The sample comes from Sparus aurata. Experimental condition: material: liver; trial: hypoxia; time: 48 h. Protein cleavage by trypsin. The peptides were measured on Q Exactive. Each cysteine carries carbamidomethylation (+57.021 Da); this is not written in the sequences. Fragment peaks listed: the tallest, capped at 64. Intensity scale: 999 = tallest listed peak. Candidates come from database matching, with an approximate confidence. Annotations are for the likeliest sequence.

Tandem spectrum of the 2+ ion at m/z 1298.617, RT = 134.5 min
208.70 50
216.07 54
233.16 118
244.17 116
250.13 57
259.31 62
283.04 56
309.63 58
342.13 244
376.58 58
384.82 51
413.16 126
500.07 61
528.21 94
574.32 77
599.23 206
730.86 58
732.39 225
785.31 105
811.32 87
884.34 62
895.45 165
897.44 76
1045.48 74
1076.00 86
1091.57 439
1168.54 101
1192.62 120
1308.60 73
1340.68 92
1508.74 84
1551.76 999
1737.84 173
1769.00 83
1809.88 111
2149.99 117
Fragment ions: 233.16 (a2); 244.17 (y2); 342.13 (int(PED)); 413.16 (int(PEDA)); 528.21 (int(WPED)); 574.32 (y5); 599.23 (int(PEDAGE)); 732.39 (y7); 895.45 (y8); 1091.57 (y10); 1168.54 (y21^2); 1192.62 (y11); 1551.76 (y14); 1737.84 (y16); 2149.99 (y20)
Potential peptides:
1. FIWPEDAGEPDFTPVYGTTQTPK | 90%
Calculated monoisotopic mass: 2595.2169 Da; Intensity explained: 69%; Bond coverage: 10 of 22; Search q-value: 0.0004; Protein: Cytochrome P450, family 2, subfamily X, polypeptide 9 (LOC115586055, A0A671VMC7); Organism: Sparus aurata; Residues whose order the peaks leave open: F1-I2, P4-A7, G8-E9, P10-F12, P14-V15, G17-T18, T19-T21, P22-K23